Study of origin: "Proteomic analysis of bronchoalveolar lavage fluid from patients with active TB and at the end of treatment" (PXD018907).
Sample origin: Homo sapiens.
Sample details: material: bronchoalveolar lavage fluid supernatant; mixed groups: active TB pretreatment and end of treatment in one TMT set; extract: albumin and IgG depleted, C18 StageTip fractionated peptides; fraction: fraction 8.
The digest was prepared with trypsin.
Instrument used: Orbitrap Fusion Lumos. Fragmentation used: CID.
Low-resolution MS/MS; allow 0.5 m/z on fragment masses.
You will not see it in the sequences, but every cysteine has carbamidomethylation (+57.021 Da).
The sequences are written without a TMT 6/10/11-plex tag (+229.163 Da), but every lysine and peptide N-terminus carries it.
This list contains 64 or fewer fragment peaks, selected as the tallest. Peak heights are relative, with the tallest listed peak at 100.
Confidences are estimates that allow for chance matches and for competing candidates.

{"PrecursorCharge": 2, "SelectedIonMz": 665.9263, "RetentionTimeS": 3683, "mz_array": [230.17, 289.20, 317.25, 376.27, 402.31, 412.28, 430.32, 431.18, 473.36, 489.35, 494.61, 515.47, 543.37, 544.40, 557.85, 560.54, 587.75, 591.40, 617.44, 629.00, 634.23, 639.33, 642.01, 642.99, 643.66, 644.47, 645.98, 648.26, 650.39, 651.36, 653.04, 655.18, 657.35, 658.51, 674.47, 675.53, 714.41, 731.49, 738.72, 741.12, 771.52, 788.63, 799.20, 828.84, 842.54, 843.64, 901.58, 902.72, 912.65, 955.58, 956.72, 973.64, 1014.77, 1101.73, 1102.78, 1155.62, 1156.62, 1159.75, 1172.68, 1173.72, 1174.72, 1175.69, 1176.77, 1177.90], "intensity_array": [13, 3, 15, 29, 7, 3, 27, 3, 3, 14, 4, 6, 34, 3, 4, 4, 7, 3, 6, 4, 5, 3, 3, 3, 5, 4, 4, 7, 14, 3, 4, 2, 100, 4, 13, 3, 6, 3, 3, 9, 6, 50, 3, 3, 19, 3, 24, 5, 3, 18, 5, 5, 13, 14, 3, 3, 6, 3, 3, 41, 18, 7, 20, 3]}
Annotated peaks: 289.20 -> a1; 317.25 -> b1; 376.27 -> y1; 402.31 -> a2; 412.28 -> b2-H2O; 430.32 -> b2; 431.18 -> b2 13C; 489.35 -> y2; 515.47 -> a3; 543.37 -> b3; 544.40 -> b3 13C; 617.44 -> y3; 639.33 -> b4-H2O; 674.47 -> y4; 675.53 -> y4 13C; 714.41 -> b5; 771.52 -> y5-NH3; 788.63 -> y5; 842.54 -> b6; 843.64 -> b6 13C; 901.58 -> y6; 902.72 -> y6 13C; 955.58 -> b7; 956.72 -> b7 13C; 1014.77 -> y7
Assignment: SLINGQIK
Match confidence: firm
Other possibilities: -
Cleavages seen: 7 of 7
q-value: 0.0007
From protein: Transcobalamin-1 (TCN1, P20061)
Location: 201-208
Measured neutral mass: 1329.838 Da